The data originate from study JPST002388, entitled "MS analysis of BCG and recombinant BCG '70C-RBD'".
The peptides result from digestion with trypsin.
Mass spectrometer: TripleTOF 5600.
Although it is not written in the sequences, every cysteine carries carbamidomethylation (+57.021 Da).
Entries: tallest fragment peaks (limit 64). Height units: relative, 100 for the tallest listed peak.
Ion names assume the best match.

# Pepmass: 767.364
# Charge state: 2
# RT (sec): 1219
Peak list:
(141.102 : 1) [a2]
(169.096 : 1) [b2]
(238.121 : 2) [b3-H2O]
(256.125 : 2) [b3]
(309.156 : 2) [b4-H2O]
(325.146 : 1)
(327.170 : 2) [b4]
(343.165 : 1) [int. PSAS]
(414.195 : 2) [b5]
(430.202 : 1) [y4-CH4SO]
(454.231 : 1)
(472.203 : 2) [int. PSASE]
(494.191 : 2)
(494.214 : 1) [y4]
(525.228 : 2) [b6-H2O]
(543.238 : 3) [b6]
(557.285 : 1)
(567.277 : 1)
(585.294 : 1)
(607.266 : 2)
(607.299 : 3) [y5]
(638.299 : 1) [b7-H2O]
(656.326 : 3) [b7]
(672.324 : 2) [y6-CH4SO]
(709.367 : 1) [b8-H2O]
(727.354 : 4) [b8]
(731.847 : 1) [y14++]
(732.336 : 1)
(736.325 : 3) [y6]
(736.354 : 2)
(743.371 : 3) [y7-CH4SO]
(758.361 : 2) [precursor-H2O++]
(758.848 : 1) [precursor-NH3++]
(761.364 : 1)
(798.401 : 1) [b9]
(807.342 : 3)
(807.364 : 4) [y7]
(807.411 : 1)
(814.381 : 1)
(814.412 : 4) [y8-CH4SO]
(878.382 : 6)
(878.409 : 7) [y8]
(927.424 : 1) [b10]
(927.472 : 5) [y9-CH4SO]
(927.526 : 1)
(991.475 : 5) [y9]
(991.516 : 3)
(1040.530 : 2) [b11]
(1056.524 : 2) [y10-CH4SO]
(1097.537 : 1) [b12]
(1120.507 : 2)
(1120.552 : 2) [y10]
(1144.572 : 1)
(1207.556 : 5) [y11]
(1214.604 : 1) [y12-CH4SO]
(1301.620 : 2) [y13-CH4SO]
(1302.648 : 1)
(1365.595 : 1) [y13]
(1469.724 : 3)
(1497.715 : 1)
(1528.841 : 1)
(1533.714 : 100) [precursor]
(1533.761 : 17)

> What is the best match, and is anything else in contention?
APSASELAAELGM[+15.9949]DR (0.99)